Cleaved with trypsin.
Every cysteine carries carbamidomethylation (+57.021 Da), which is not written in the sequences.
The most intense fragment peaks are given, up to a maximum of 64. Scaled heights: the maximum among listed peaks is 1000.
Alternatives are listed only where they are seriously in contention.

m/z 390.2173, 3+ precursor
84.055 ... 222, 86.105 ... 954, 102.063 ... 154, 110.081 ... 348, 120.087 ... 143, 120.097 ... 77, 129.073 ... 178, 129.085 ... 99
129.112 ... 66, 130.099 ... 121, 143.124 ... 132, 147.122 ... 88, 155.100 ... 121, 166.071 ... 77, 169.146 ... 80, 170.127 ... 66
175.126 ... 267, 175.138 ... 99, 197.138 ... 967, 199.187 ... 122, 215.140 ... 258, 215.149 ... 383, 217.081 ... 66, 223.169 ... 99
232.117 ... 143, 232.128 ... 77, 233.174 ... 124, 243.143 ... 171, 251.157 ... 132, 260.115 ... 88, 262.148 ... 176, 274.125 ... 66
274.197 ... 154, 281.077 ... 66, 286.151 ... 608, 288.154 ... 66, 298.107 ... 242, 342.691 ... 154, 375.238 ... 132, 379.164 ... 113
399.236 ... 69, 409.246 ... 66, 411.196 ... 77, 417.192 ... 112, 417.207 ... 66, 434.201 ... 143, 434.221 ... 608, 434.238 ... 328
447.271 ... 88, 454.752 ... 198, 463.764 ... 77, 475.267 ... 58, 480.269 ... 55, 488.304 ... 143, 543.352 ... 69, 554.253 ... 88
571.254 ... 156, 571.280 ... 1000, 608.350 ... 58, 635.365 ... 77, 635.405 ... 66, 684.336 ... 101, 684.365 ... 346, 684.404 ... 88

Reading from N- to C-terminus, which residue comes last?
It is arginine (R).

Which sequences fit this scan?
1. EIEIIHCVR: 0.99

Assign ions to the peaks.
y1 (175.126); y2 (274.197); y3 (434.221); y4 (571.280); y4++ (286.151); y5 (684.365); y5++ (342.691); y6++ (399.236); y7++ (463.764); b2 (243.143); y2-NH3++ (129.085); y3-NH3 (417.192); y4-NH3 (554.253); y7-H2O++ (454.752); a2 (215.140); internal-IHC (411.196)

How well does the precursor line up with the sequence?
Computed m/z 390.2096, giving +19.7 ppm error.

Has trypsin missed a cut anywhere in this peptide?
There are none.